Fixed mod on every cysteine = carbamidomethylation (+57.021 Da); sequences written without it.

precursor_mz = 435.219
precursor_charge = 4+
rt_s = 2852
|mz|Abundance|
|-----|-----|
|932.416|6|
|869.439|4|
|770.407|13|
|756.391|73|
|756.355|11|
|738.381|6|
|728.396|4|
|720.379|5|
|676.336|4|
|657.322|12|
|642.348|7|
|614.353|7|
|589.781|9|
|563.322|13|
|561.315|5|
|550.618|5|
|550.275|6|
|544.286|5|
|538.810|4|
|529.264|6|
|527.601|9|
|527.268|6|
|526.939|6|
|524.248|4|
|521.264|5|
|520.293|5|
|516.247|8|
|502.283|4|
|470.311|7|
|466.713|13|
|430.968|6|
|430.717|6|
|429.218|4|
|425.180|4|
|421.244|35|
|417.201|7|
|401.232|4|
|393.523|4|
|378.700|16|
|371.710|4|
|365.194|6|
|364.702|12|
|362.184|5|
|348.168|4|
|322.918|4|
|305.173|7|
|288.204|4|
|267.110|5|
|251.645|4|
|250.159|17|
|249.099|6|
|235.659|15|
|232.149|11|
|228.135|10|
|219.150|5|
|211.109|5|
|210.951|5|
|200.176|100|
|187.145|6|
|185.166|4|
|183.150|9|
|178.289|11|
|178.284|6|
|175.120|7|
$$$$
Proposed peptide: SAEHVLTMLN[Deamidated]EHEVK
Conf.: toss-up
Matched peaks:
- b4, 425.180
- p-H2O++++, 430.717
- p-H2O++++ M+1, 430.968
- b5, 524.248
- y13+++, 527.268
- y13+++ M+1, 527.601
- b7, 738.381
- y6, 756.355
- y7, 869.439

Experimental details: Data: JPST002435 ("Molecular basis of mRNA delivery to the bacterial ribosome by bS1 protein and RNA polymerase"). Species of origin: Escherichia coli. The sample: fraction: peptide SEC fraction 10. Cleavage enzyme: trypsin. Instrument: Orbitrap Fusion Lumos, HCD.